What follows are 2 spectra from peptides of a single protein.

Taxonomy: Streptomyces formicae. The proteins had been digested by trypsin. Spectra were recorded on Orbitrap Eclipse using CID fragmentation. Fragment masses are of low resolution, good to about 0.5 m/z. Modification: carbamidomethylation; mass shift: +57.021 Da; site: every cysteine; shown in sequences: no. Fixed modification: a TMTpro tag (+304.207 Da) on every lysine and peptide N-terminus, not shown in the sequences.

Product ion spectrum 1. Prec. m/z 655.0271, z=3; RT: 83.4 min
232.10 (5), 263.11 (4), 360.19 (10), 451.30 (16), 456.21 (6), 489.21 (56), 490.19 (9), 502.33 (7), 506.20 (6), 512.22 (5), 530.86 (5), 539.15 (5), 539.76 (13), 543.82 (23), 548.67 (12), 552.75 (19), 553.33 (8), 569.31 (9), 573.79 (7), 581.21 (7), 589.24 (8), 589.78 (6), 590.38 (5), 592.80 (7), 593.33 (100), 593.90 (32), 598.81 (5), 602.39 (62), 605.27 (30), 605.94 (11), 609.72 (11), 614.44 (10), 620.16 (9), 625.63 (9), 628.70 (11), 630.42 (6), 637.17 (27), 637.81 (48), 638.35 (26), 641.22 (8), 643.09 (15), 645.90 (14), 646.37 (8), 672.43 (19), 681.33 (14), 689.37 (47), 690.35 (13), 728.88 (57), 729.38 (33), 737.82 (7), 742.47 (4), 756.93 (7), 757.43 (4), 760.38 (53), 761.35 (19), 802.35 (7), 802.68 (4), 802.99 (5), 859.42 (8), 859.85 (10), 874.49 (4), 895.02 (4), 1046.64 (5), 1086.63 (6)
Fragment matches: 232.10 = y2 | 360.19 = y3 | 489.21 = y4 | 689.37 = y6 | 760.38 = y7 | 859.42 = y8 | 609.72 = y11 2+ | 630.42 = b3 | 874.49 = b5 | 552.75 = b7 2+ | 637.81 = b9 2+ | 681.33 = b10 2+ | 737.82 = b11 2+ | 802.35 = b12 2+ | 895.02 = b14 2+ | 1086.63 = b7-H2O | 543.82 = b7-H2O 2+ | 593.33 = b8-H2O 2+ | 728.88 = b11-H2O 2+ | 602.39 = y5 or b8 2+ | 672.43 = y6-NH3 or b10-H2O 2+ | 490.19 = y4 isotope | 690.35 = y6 isotope | 761.35 = y7 isotope
Possible identities:
1. LLVDEETVASIEQGR - 0.99

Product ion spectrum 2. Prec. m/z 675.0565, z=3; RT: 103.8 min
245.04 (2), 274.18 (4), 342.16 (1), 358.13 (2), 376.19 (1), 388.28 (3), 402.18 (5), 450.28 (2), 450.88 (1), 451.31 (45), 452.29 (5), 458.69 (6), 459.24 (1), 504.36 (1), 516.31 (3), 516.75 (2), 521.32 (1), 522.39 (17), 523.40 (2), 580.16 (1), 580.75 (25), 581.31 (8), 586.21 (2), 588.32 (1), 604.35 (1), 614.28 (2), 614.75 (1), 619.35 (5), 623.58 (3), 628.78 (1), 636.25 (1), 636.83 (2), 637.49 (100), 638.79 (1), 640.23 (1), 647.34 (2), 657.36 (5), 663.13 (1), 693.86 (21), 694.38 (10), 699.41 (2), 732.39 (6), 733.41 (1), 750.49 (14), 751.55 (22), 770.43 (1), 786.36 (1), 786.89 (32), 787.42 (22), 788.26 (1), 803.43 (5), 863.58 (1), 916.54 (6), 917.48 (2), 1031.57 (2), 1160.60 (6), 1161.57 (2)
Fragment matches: 451.31 = y1 | 522.39 = y2 | 750.49 = y4 | 732.39 = b5 | 803.43 = b6 | 402.18 = b6 2+ | 916.54 = b7 | 458.69 = b7 2+ | 1031.57 = b8 | 516.31 = b8 2+ | 1160.60 = b9 | 580.75 = b9 2+ | 693.86 = b11 2+ | 751.55 = b12 2+ | 786.89 = b13 2+ | 619.35 = y3-H2O | 637.49 = b10 2+ or y3 | 452.29 = y1 isotope | 523.40 = y2 isotope | 733.41 = b5 isotope | 917.48 = b7 isotope | 1161.57 = b9 isotope
Possible identities:
1. ADLGAALDEILDAK - 0.99

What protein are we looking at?
HigA protein (Antitoxin to HigB) (KY5_4548c, A0A291QDH5).

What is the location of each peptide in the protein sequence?
LLVDEETVASIEQGR (39-53), ADLGAALDEILDAK (58-71).

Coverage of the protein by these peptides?
11% of the protein: 29 of 274 residues.